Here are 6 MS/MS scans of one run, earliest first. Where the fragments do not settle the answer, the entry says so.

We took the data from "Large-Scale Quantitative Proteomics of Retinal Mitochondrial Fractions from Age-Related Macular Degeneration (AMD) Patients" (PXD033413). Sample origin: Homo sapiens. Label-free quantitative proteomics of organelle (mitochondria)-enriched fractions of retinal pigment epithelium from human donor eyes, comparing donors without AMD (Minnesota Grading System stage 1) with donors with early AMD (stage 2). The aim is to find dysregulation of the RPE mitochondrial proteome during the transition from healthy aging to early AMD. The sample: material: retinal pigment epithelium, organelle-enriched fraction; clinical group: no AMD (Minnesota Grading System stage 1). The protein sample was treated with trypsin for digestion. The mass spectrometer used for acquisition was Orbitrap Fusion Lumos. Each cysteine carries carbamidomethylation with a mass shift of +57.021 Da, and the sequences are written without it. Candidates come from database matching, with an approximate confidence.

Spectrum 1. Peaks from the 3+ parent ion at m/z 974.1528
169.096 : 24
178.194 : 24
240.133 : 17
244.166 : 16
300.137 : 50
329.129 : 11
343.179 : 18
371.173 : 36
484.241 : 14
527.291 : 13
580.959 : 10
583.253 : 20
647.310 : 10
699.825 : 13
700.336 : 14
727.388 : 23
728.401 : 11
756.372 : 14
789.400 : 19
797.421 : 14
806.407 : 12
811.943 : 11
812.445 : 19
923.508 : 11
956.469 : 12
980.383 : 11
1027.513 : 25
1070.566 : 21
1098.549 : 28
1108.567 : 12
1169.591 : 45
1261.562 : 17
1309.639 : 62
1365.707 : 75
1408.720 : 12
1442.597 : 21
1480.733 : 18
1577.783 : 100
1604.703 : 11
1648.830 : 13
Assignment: AKDTSSEEVNLSHIVPCEPVPEEKPK via the M+1 peak, probability 0.60
Assigned peaks: {"y2": 244.166, "y6": 727.388, "y8": 923.508, "y11": 1309.639, "y12": 1408.720, "b13^2+": 699.825, "b14^2+": 756.372}

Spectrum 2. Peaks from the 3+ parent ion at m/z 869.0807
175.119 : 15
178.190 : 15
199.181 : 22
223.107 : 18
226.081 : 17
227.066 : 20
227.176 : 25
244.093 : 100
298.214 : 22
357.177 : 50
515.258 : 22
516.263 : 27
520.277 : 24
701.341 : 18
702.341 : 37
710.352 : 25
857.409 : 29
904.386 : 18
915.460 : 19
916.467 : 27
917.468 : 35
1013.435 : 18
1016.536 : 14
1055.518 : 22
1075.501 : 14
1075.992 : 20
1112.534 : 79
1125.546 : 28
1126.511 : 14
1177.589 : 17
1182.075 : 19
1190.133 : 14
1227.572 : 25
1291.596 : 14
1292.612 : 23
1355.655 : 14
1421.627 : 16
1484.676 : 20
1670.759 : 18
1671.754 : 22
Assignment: DQLVTQLHWQEN[Deamidated]GPTFSSTPYR, probability 0.98
Mods: deamidation on N12; Molecular formula: C116H169N31O38; Protein: Guanine nucleotide-exchange factor SEC12 (PREB, Q9HCU5)
Assigned peaks: {"y1": 175.119, "y6": 710.352, "y7": 857.409, "y9": 1055.518, "y10": 1112.534, "y11": 1227.572, "y13": 1484.676, "y14": 1670.759, "y18^2+": 1075.501, "b2": 244.093, "b3": 357.177, "b2-18": 226.081, "b2-17": 227.066, "b8-18": 917.468, "b20-18^2+": 1125.546, "y14 iso1": 1671.754}

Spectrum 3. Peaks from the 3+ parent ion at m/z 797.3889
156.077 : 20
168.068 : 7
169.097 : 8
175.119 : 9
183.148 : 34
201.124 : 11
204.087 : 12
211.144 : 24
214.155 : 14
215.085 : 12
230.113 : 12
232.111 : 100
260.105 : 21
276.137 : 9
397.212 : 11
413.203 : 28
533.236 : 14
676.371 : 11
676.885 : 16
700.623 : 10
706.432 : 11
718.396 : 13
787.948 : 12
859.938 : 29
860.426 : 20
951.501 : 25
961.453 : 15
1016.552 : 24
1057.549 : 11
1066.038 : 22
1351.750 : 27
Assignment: CVPLSDPESNFQGLQAHLLQH, probability 0.90
Mods: only the fixed ones; Molecular formula: C104H160N30O33S; Protein: GDH/6PGL endoplasmic bifunctional protein (H6PD, O95479); Specificity: one end was not made by the enzyme
Assigned peaks: {"y1": 156.077, "y3": 397.212, "y6": 718.396, "y9": 1016.552, "y15^2+": 859.938, "y19^2+": 1066.038, "b2": 260.105, "a2": 232.111, "internal PL-28": 183.148, "internal LS": 201.124, "internal PL": 211.144, "internal PLSD": 413.203}

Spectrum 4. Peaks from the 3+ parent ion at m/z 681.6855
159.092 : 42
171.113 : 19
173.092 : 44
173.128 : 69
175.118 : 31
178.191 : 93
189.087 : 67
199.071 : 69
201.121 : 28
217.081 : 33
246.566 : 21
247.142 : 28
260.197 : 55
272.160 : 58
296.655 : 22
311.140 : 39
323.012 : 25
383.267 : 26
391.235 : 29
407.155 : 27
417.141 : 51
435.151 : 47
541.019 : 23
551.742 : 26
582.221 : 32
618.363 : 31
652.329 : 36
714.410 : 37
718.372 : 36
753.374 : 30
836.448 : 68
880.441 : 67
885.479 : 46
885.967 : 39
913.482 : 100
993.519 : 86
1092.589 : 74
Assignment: DTGPDELRPMLAQNLMLK via the M+1 peak, probability 0.90
Mods: none; Molecular formula: C87H148N24O28S2; Protein: WD repeat-containing protein 19 (WDR19, Q8NEZ3)
Assigned peaks: {"y2": 260.197, "y3": 391.235, "y5": 618.363, "y12^2+": 714.410, "y14^2+": 836.448, "y16^2+": 913.482, "b2": 217.081, "b2-18": 199.071, "a2": 189.087}

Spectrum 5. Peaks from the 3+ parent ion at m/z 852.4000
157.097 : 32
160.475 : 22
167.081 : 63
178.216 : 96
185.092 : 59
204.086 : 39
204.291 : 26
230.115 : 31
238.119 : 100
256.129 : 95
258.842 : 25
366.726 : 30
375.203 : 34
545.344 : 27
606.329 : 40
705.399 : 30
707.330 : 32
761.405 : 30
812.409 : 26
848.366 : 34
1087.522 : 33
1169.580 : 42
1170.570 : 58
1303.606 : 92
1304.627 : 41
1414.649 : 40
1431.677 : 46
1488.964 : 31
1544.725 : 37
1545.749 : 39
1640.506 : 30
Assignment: PSAFTDTQYLQDTMNHVLSCVK, probability 0.90
Mods: only the fixed ones; Molecular formula: C110H171N29O37S2; Protein: Serine/threonine-protein kinase mTOR (MTOR, P42345)
Assigned peaks: {"y5": 606.329, "y6": 705.399, "y9": 1087.522, "y11": 1303.606, "y12": 1431.677, "b2": 185.092, "b3": 256.129, "b8": 848.366, "y10-18": 1170.570, "y12-17": 1414.649, "y12-18^2+": 707.330, "b2-18": 167.081, "b3-18": 238.119, "a2": 157.097, "internal TQ": 230.115}

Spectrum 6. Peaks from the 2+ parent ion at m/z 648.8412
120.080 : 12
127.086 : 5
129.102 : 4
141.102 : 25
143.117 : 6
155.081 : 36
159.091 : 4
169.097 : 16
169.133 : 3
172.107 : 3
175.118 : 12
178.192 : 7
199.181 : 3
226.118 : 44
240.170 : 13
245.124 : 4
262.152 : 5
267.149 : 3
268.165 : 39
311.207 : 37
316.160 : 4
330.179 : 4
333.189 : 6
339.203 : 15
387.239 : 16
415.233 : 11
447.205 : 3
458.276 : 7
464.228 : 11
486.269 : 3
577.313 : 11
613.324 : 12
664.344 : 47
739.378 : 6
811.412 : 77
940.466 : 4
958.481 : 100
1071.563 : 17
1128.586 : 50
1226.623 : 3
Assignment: APGLFFSLMASR, probability 0.99
Mods: none; Molecular formula: C60H93N15O15S; Protein: Dehydrogenase/reductase SDR family member 7B (DHRS7B, Q6IAN0); Specificity: one end was not made by the enzyme
Assigned peaks: {"y1": 175.118, "y2": 262.152, "y3": 333.189, "y4": 464.228, "y5": 577.313, "y6": 664.344, "y7": 811.412, "y8": 958.481, "y9": 1071.563, "y10": 1128.586, "y11^2+": 613.324, "b2": 169.097, "b3": 226.118, "b4": 339.203, "b5": 486.269, "y2-17": 245.124, "y3-17": 316.160, "y4-17": 447.205, "y8-18": 940.466, "a2": 141.102, "a4": 311.207, "a5": 458.276, "internal PG-28": 127.086, "internal PG": 155.081, "internal PGL": 268.165, "internal PGLF": 415.233, "immonium F": 120.080}